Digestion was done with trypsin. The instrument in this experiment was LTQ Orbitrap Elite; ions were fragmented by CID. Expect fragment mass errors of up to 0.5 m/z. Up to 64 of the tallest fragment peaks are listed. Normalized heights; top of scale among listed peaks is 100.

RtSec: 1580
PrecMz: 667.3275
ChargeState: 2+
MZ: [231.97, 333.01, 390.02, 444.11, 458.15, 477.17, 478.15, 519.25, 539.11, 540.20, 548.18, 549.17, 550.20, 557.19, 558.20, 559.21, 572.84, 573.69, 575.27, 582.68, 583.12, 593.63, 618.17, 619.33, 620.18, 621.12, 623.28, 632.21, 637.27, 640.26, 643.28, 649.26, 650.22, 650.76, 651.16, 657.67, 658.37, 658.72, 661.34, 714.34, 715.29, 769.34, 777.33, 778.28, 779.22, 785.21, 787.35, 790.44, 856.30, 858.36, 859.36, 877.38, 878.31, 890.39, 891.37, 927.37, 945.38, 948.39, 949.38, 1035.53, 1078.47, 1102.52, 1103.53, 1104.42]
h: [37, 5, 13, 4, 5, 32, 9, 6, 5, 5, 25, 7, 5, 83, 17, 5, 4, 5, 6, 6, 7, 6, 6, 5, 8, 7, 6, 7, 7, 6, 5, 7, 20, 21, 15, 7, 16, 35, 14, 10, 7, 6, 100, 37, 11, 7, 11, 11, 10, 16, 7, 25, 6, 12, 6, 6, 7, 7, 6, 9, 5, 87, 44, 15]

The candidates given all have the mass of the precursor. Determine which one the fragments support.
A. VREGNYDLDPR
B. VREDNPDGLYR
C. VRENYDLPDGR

C fits best. Series b and y, matched ions: 6 for A, 5 for B and 10 for C.

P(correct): 98%
Matched peaks: 231.97 = y2 +GR, 444.11 = y4 +PD, 557.19 = y5 +L, 1078.47 = y9, 777.33 = b6, 890.39 = b7 +L, 1102.52 = b9 +PD, 658.72 = p-H2O++, 558.20 = y5 iso1, 778.28 = b6 iso1, 891.37 = b7 iso1, 1103.53 = b9 iso1